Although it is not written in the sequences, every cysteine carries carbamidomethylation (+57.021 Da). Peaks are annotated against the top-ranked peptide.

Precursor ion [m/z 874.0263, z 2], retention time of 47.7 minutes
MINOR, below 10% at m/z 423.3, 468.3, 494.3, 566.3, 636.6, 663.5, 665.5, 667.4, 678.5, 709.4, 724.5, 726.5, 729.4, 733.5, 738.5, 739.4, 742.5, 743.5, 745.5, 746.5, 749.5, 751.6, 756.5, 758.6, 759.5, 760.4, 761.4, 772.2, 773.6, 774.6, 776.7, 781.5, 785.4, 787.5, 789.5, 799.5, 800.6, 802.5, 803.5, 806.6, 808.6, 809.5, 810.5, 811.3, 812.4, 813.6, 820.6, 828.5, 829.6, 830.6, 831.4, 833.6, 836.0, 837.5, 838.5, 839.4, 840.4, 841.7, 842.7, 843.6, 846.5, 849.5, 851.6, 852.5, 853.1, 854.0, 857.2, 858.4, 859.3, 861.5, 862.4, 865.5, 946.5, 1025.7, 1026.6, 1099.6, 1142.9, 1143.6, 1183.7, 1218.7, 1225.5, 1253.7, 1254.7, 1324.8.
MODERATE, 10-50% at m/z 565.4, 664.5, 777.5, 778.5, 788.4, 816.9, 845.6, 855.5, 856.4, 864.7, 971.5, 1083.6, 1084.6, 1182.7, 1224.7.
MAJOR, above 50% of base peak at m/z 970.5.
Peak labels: y8 at 729.4 | y11 at 970.5 | y12 at 1083.6 | y13 at 1182.7 | y14 at 1253.7 | y15 at 1324.8 | b4 at 423.3 | b5 at 494.3 | b6 at 565.4 | b7 at 664.5 | b8 at 777.5 | y10-H2O at 855.5 | b8-H2O at 759.5 | a8 at 749.5 | b6 13C at 566.3 | b7 13C at 665.5 | b8 13C at 778.5 | y10-H2O 13C at 856.4 | y11 13C at 971.5 | y12 13C at 1084.6 | y13 13C at 1183.7 | y14 13C at 1254.7
Putative peptide: PVLIAAVIPGSQAAAAGLK
Match confidence: fairly high
Chemical formula: C80H139N21O22; Explained intensity: 48%; Cleavages seen: 6 of 18; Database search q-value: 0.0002; Observed mass: 1746.038 Da; Order not shown by the fragments: P1-I4, P9-S11, Q12-K19

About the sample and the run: Conditions of this sample: run type: standard; material: synthetic tryptic peptide pool. Instrument used: Orbitrap Fusion ETD. Fragmentation used: CID. Fragment m/z values are accurate only to about 0.5. Origin: chemical peptide synthesis.